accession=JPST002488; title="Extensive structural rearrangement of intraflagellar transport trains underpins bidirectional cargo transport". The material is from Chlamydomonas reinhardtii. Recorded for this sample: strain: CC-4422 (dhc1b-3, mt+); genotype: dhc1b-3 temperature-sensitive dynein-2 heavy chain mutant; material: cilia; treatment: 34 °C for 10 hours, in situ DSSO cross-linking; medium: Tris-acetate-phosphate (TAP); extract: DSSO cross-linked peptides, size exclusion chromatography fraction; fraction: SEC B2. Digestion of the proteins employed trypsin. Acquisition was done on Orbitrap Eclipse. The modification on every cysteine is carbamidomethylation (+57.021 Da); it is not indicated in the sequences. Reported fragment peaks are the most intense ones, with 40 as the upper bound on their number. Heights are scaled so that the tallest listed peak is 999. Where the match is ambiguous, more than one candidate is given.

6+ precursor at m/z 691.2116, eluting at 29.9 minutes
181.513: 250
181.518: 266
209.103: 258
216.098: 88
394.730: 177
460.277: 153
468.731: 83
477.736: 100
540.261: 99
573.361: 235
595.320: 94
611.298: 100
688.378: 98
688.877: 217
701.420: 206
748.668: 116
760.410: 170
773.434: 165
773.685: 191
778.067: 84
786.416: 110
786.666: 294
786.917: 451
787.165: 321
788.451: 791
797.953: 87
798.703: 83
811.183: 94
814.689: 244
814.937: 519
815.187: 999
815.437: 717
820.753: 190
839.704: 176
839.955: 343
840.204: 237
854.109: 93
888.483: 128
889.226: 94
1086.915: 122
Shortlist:
#1 AHSVTVSGNTVVINIKPGSEKPEASGLRPTDIVSQLDVVK (prob. 60%)
Measured neutral mass: 4141.226 Da
Fragment matches:
181.513: 250 "none"
181.518: 266 "none"
209.103: 258 "b2"
216.098: 88 "internal ASG"
394.730: 177 "y7(2+)"
460.277: 153 "y4"
468.731: 83 "b10-H2O(2+)"
477.736: 100 "b10(2+)"
540.261: 99 "none"
573.361: 235 "y5"
595.320: 94 "b6"
611.298: 100 "none"
688.378: 98 "p-NH3(6+)"
688.877: 217 "none"
701.420: 206 "y6"
748.668: 116 "none"
760.410: 170 "none"
773.434: 165 "none"
773.685: 191 "none"
778.067: 84 "none"
786.416: 110 "none"
786.666: 294 "none"
786.917: 451 "none"
787.165: 321 "none"
788.451: 791 "y7"
797.953: 87 "none"
798.703: 83 "none"
811.183: 94 "none"
814.689: 244 "none"
814.937: 519 "none"
815.187: 999 "none"
815.437: 717 "none"
820.753: 190 "none"
839.704: 176 "none"
839.955: 343 "none"
840.204: 237 "none"
854.109: 93 "b26(3+)"
888.483: 128 "none"
889.226: 94 "none"
1086.915: 122 "none"